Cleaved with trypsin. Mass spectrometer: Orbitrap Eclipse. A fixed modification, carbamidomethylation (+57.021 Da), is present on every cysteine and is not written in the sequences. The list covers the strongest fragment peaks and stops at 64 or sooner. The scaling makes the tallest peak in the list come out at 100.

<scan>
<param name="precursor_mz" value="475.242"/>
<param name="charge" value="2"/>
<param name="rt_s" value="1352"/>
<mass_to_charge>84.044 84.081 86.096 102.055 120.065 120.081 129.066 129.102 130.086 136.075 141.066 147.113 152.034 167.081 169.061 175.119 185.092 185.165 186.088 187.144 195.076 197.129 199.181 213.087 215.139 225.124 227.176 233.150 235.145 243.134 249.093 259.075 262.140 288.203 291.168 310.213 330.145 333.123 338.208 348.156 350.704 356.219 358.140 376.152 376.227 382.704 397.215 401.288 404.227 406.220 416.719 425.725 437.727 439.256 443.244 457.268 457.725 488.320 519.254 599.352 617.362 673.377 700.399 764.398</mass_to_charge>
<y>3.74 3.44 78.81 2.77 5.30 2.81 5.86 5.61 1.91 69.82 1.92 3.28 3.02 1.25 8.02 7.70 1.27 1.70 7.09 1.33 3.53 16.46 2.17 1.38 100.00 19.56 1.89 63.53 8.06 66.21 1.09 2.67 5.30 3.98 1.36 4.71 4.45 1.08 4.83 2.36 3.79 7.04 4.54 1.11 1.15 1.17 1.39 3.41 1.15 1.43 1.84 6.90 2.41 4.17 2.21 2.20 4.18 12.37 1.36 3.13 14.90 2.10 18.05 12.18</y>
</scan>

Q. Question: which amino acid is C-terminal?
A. Arginine (R)

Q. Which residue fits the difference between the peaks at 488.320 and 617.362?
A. The difference is 129.042, which corresponds to glutamate (E), residue mass 129.043.

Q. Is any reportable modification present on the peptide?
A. Yes, it has oxidation on M3.

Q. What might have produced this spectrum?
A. GQM(ox)ESLLR
ID confidence: firm

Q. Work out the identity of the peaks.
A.
y1 +R: 175.119
y2 +L: 288.203
y3 +L: 401.288
y4 +S: 488.320
y5 +E: 617.362
y6 +M(ox): 764.398
y6++: 382.704
b2 +GQ: 186.088
b3 +M(ox): 333.123
y5-H2O: 599.352
y6-CH4SO: 700.399
y6-CH4SO++: 350.704
y7-H2O++: 437.727
b2-NH3: 169.061
parent-CH4SO++: 443.244
imm(E-H2O): 84.044
imm(L/I): 86.096
imm(E): 102.055

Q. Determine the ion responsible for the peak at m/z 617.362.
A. The m/z 617.362 peak is y5, meaning the last 5 residues (ESLLR), charge 1+.

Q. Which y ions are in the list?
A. y1, y2, y3, y4, y5 and y6.

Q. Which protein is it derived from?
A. Mitochondrial carnitine/acylcarnitine carrier-like protein (KIW84_043524, A0A9D4XIK2, Pisum sativum), residues 88 to 95; number of other genes with the same peptide: 1.

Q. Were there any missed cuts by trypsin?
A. None present.